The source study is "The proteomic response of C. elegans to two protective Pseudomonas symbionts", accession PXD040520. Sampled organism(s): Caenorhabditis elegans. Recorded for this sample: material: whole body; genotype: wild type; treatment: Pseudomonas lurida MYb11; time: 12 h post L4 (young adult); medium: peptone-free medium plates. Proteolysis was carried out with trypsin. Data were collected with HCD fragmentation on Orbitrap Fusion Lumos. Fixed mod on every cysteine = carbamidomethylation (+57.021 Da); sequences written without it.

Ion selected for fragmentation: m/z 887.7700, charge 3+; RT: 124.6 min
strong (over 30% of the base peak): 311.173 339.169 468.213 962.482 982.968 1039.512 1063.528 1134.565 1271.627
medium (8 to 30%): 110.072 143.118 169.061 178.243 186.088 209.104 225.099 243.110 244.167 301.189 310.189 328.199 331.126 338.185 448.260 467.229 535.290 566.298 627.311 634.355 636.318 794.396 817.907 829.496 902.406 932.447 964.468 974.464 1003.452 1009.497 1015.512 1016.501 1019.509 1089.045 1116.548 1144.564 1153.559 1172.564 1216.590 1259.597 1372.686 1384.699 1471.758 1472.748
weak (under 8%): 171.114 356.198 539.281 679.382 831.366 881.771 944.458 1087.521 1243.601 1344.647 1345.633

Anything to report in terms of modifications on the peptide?
No.

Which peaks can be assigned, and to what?
ion	m/z
Imm-H	110.072
internal GI-CO	143.118
b2-NH3	169.061
internal GI	171.114
b2	186.088
internal HA	209.104
b3-H2O	225.099
b3	243.110
y2	244.167
y3	301.189
a4	328.199
internal TND	331.126
b4-H2O	338.185
b4-NH3	339.169
b4	356.198
y4	448.260
b5-H2O	467.229
b5-NH3	468.213
y5	535.290
b6-H2O	566.298
y12-H2O++	627.311
y6	634.355
y12++	636.318
b7-H2O	679.382
y7	794.396
y15++	817.907
parent-H2O+++	881.771
y17++	932.447
y9	962.482
y18-NH3++	974.464
y18++	982.968
b10-H2O	1009.497
y19++	1039.512
y10	1063.528
y20++	1089.045
y11-H2O	1116.548
y11	1134.565
y21-H2O++	1144.564
y21++	1153.559
b11-H2O	1172.564
b12-H2O	1259.597
y12	1271.627
b13-H2O	1372.686
y13	1384.699
y14	1471.758

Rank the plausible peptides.
QGGIEVITNDYSLHATPACVSFGPK 99%

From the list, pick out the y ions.
y2, y3, y4, y5, y6, y7, y9, y10, y11, y12, y13, y14, y15, y17, y18, y19, y20 and y21.

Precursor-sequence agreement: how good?
With a calculated m/z of 887.7708, the error comes to -0.9 ppm.

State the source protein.
Heat shock protein 110 (hsp-110, Q05036), residues 20 to 44.